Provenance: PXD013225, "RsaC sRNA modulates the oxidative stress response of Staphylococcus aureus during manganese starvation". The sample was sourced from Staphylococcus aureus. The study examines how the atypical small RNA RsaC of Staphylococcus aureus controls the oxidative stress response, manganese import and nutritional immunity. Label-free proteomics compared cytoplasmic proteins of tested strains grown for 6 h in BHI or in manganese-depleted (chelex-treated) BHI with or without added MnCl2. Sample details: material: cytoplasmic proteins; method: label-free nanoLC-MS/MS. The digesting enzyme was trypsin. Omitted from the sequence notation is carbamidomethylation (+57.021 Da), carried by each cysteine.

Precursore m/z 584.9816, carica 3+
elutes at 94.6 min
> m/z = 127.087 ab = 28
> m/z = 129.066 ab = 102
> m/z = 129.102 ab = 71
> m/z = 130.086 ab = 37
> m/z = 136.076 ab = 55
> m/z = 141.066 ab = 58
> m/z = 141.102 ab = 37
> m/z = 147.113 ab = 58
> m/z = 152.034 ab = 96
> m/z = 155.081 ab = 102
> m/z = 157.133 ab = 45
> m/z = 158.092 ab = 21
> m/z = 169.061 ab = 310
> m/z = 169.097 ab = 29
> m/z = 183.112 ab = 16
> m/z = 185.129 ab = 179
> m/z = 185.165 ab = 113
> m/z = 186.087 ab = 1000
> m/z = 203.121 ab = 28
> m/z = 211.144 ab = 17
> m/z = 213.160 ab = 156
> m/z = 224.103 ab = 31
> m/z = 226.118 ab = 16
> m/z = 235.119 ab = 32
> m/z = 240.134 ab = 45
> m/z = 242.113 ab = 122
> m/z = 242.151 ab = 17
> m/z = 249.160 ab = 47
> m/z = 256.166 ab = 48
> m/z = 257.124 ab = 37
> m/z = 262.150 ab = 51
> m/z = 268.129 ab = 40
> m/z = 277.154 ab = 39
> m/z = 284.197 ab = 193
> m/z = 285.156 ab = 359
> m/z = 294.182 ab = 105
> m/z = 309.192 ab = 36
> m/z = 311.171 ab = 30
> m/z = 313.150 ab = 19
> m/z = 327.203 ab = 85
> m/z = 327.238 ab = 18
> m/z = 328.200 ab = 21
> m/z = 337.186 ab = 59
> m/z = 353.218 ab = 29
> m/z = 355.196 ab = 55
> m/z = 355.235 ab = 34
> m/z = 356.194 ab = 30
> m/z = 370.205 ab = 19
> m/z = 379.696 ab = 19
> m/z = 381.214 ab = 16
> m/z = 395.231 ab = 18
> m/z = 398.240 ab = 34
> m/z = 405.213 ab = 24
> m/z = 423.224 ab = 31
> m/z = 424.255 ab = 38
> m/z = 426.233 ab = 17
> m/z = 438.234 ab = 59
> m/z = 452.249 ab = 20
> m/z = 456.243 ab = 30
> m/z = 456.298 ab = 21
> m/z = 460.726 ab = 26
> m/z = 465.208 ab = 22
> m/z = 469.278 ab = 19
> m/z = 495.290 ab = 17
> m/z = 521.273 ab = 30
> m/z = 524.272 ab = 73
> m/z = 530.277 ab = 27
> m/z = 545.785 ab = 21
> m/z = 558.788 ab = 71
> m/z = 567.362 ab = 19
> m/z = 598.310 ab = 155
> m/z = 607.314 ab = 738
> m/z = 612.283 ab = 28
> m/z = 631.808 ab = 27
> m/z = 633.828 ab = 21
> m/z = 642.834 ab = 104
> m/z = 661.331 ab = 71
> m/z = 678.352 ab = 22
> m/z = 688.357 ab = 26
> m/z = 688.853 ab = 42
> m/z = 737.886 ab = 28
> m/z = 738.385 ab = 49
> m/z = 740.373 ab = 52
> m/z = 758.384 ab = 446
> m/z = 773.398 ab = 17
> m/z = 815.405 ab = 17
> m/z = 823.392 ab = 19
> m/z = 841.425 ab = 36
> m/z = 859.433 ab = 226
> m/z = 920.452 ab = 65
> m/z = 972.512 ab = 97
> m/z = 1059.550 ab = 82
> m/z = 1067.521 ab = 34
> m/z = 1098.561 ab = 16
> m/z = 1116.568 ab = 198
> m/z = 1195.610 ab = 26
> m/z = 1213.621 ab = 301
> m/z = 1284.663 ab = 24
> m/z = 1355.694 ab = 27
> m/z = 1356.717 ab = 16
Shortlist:
1) GQVLAAPGSITPHTEFK | near certain
PTMs: none | Formula: C79H125N21O24 | Precursor error: +1.3 ppm | Backbone bonds with an ion: 15 of 16 | Organism: Staphylococcus aureus | Observed mass: 1751.923 Da
Matched peaks:
mz,ion
147.113,y1+
294.182,y2+
423.224,y3+
524.272,y4+
661.331,y5+
758.384,y6+
379.696,y6++
859.433,y7+
972.512,y8+
1059.550,y9+
530.277,y9++
1116.568,y10+
558.788,y10++
1213.621,y11+
607.314,y11++
1284.663,y12+
642.834,y12++
1355.694,y13+
678.352,y13++
186.087,b2+
285.156,b3+
398.240,b4+
469.278,b5+
129.102,y1-H2O+
130.086,y1-NH3+
277.154,y2-NH3+
405.213,y3-H2O+
740.373,y6-H2O+
841.425,y7-H2O+
521.273,y9-H2O++
1098.561,y10-H2O+
1195.610,y11-H2O+
598.310,y11-H2O++
633.828,y12-H2O++
169.061,b2-NH3+
268.129,b3-NH3+
381.214,b4-NH3+
452.249,b5-NH3+
158.092,a2+
127.087,internal PG-CO
141.102,internal AP-CO
155.081,internal PG
157.133,internal LA-CO
169.097,internal AP
185.129,internal LA
185.165,internal VL-CO
213.160,internal VL
224.103,internal PGS-H2O
226.118,internal APG
235.119,internal PH
240.134,internal AAP
242.113,internal PGS
256.166,internal LAA
284.197,internal VLA
313.150,internal APGS
353.218,internal LAAP
355.196,internal PGSI
355.235,internal VLAA
456.243,internal PGSIT
465.208,internal PHTE
612.283,internal PHTEF